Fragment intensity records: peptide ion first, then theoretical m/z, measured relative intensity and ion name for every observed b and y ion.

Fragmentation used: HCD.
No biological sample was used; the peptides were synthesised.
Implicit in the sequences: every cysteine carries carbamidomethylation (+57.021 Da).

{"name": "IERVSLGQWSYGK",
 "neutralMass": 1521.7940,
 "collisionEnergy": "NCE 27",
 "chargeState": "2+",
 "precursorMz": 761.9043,
 "masses": [147.113, 204.134, 367.198, 454.230, 640.309, 640.841, 698.420, 705.362, 825.389, 883.500, 1025.505, 1069.579, 1156.611, 1319.674, 1376.696],
 "heights": [400, 999, 799, 809, 460, 639, 180, 200, 440, 629, 140, 500, 559, 639, 360],
 "label": ["y1", "y2", "y3", "y4", "y5", "y11++", "b6", "y12++", "y7", "b8", "y9", "b9", "b10", "b11", "b12"]}

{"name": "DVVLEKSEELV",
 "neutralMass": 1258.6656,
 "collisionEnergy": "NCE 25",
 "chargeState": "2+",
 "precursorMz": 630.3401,
 "masses": [118.086, 215.103, 231.170, 314.171, 360.213, 427.255, 473.758, 515.259, 523.292, 556.298, 576.288, 704.383, 771.425, 833.425, 900.467, 946.509, 1029.510, 1045.578, 1142.594],
 "heights": [350, 799, 370, 619, 40, 160, 20, 200, 150, 130, 20, 160, 40, 470, 120, 749, 999, 440, 270],
 "label": ["y1", "b2", "y2", "b3", "y3", "b4", "y8++", "b9++", "y9++", "b5", "y5", "y6", "b7", "y7", "b8", "y8", "b9", "y9", "b10"]}

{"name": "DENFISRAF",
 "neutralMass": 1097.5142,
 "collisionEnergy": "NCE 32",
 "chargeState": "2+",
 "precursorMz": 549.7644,
 "masses": [166.086, 237.123, 245.077, 359.120, 393.224, 480.257, 506.188, 593.341, 740.409, 854.452, 862.405, 933.442],
 "heights": [180, 50, 450, 360, 110, 969, 140, 999, 529, 509, 60, 20],
 "label": ["y1", "y2", "b2", "b3", "y3", "y4", "b4", "y5", "y6", "y7", "b7", "b8"]}

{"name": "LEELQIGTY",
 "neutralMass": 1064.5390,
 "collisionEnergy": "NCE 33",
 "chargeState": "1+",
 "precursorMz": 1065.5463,
 "masses": [182.081, 243.134, 283.129, 340.150, 372.177, 485.261, 613.319, 726.403, 783.425, 884.472],
 "heights": [206, 999, 130, 152, 326, 217, 434, 228, 54, 119],
 "label": ["y1", "b2", "y2", "y3", "b3", "b4", "b5", "b6", "b7", "b8"]}

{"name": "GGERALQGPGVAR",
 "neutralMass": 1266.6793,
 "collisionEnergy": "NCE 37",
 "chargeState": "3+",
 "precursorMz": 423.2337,
 "masses": [115.050, 175.119, 200.601, 244.093, 246.156, 250.153, 278.664, 292.661, 345.224, 400.194, 402.246, 471.231, 499.299, 512.804, 556.320, 577.325, 584.315, 684.379, 712.374, 769.395],
 "heights": [40, 290, 10, 20, 170, 460, 749, 10, 120, 260, 879, 260, 519, 20, 999, 10, 280, 150, 90, 100],
 "label": ["b2", "y1", "b4++", "b3", "y2", "y5++", "y6++", "b6++", "y3", "b4", "y4", "b5", "y5", "y10++", "y6", "y11++", "b6", "y7", "b7", "b8"]}

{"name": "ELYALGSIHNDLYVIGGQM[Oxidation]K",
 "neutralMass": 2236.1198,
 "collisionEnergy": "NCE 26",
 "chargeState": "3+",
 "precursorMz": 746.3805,
 "masses": [147.113, 243.134, 294.148, 325.171, 374.705, 406.197, 422.207, 456.236, 477.234, 479.228, 536.250, 590.318, 607.296, 649.334, 663.838, 695.843, 745.370, 748.402, 752.385, 794.904, 795.901, 824.412, 847.456, 880.954, 908.467, 911.466, 916.472, 984.515, 998.004, 1024.550, 1054.546, 1213.585, 1253.620, 1326.669, 1390.678, 1489.732, 1588.801],
 "heights": [40, 380, 70, 140, 70, 170, 10, 60, 160, 170, 999, 90, 120, 759, 120, 100, 140, 420, 40, 50, 120, 929, 60, 539, 20, 240, 519, 50, 639, 40, 20, 40, 50, 110, 20, 50, 10],
 "label": ["y1", "b2", "y2", "y6++", "y7++", "b3", "y3", "y8++", "b4", "y4", "y5", "b5", "b11++", "y6", "b12++", "y12++", "b13++", "y7", "y13++", "b14++", "y14++", "y15++", "b8", "y16++", "b17++", "y8", "y17++", "b9", "y18++", "y9", "y19++", "b11", "y11", "b12", "y12", "b13", "b14"]}

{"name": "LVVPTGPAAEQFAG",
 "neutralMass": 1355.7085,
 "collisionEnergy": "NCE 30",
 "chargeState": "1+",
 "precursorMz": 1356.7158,
 "masses": [213.160, 312.228, 567.350, 790.373, 806.477, 847.394, 935.520, 1045.495, 1063.578, 1144.563, 1210.647],
 "heights": [70, 50, 50, 240, 60, 230, 70, 999, 50, 120, 60],
 "label": ["b2", "b3", "b6", "y8", "b9", "y9", "b10", "y11", "b11", "y12", "b12"]}

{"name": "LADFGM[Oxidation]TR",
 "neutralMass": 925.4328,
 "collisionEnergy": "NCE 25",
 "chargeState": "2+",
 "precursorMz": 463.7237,
 "masses": [175.119, 185.128, 276.167, 300.155, 314.150, 371.663, 407.182, 423.202, 447.224, 480.223, 627.292, 742.319, 813.356],
 "heights": [20, 460, 20, 240, 40, 60, 40, 30, 10, 350, 310, 999, 370],
 "label": ["y1", "b2", "y2", "b3", "y5++", "y6++", "y7++", "y3", "b4", "y4", "y5", "y6", "y7"]}

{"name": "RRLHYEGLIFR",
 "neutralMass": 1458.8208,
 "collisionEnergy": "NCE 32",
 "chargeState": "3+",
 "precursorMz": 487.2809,
 "masses": [157.108, 175.119, 282.180, 322.187, 363.712, 428.233, 435.271, 449.245, 456.744, 513.286, 517.775, 548.355, 563.352, 569.828, 574.317, 605.377, 643.362, 652.367, 734.420, 897.483, 1034.542],
 "heights": [184, 999, 138, 169, 31, 200, 169, 31, 230, 645, 92, 108, 46, 676, 31, 815, 292, 246, 522, 292, 61],
 "label": ["b2++", "y1", "b4++", "y2", "b5++", "b6++", "y3", "y7++", "b7++", "b8++", "y8++", "y4", "b4", "b9++", "y9++", "y5", "b10++", "y10++", "y6", "y7", "y8"]}

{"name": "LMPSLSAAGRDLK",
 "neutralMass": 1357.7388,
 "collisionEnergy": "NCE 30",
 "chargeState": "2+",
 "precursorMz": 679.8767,
 "masses": [147.113, 245.132, 260.197, 465.772, 509.288, 557.814, 588.346, 623.335, 659.383, 730.421, 817.453, 930.537, 1017.569, 1099.556, 1114.621, 1212.641],
 "heights": [60, 60, 120, 20, 30, 999, 40, 80, 60, 60, 170, 50, 60, 50, 270, 20],
 "label": ["y1", "b2", "y2", "y9++", "y10++", "y11++", "y5", "y12++", "y6", "y7", "y8", "y9", "y10", "b11", "y11", "b12"]}

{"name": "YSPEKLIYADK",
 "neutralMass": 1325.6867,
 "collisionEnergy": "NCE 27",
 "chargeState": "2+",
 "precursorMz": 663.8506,
 "masses": [147.113, 251.103, 262.140, 333.177, 496.240, 538.803, 582.319, 609.324, 718.377, 722.408, 831.461, 850.503, 979.546, 1076.599, 1180.589],
 "heights": [40, 90, 40, 30, 50, 999, 190, 30, 20, 50, 20, 50, 20, 130, 10],
 "label": ["y1", "b2", "y2", "y3", "y4", "y9++", "y10++", "y5", "b6", "y6", "b7", "y7", "y8", "y9", "b10"]}

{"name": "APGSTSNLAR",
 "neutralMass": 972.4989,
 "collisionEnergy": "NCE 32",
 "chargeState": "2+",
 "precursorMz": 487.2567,
 "masses": [169.097, 175.119, 226.119, 246.156, 313.151, 359.240, 451.738, 473.283, 560.315, 661.363, 748.395, 805.416, 902.469],
 "heights": [130, 60, 40, 40, 20, 20, 999, 50, 160, 180, 240, 869, 80],
 "label": ["b2", "y1", "b3", "y2", "b4", "y3", "y9++", "y4", "y5", "y6", "y7", "y8", "y9"]}

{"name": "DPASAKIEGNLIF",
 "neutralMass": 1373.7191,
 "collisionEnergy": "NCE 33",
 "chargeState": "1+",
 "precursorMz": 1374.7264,
 "masses": [213.087, 284.124, 371.156, 442.193, 570.288, 683.372, 812.415, 869.436, 933.540, 983.479, 1096.563],
 "heights": [183, 464, 633, 732, 647, 999, 464, 310, 84, 141, 113],
 "label": ["b2", "b3", "b4", "b5", "b6", "b7", "b8", "b9", "y8", "b10", "b11"]}

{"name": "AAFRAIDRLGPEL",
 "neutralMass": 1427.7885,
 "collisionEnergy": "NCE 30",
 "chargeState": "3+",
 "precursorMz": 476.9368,
 "masses": [132.102, 143.081, 358.197, 446.251, 451.254, 507.796, 517.288, 536.307, 570.330, 584.833, 643.864, 649.354, 679.383, 684.404, 745.399, 799.431],
 "heights": [240, 50, 20, 20, 70, 20, 20, 559, 10, 110, 240, 999, 110, 20, 40, 20],
 "label": ["y1", "b2", "y3", "b4", "b8++", "b9++", "b5", "b10++", "y10++", "b11++", "y11++", "b12++", "y12++", "y6", "b7", "y7"]}